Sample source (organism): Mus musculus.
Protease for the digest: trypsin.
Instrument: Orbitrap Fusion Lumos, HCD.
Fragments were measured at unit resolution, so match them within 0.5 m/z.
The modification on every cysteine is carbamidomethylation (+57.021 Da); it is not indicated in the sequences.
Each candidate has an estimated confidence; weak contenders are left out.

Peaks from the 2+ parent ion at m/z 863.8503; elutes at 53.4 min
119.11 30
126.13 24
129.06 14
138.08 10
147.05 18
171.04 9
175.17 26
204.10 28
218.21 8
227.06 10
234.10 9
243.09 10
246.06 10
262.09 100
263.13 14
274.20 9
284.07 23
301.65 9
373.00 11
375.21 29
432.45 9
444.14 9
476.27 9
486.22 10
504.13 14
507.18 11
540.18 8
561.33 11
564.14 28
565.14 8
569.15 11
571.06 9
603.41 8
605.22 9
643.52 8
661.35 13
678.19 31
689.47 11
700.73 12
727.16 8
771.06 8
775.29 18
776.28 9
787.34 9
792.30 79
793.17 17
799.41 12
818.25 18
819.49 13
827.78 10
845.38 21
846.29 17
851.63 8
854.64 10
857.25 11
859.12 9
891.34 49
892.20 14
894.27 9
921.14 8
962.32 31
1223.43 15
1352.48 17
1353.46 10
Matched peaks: 175.17: y1 +R | 507.18: y4 +GCD | 564.14: y5 +G | 678.19: y6 +N | 792.30: y7 +N | 891.34: y8 +V | 962.32: y9 +A | 1223.43: y11 +TC | 1352.48: y12 +E | 262.09: b2 +TC | 375.21: b3 +I | 504.13: b4 +E | 605.22: b5 +T | 486.22: b4-H2O | 818.25: b7-H2O | 234.10: a2 | 565.14: y5 13C | 793.17: y7 13C | 892.20: y8 13C | 1353.46: y12 13C
Likeliest peptide: TCIETCAVNNGGCDR
Confidence: 99%
Theoretical neutral mass: 1725.6869 Da
Mass error: -0.5 ppm
Share of listed intensity explained: 50%
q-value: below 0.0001
Observed mass: 1725.686 Da
Stretches of unproven order: T1-C2, G12-D14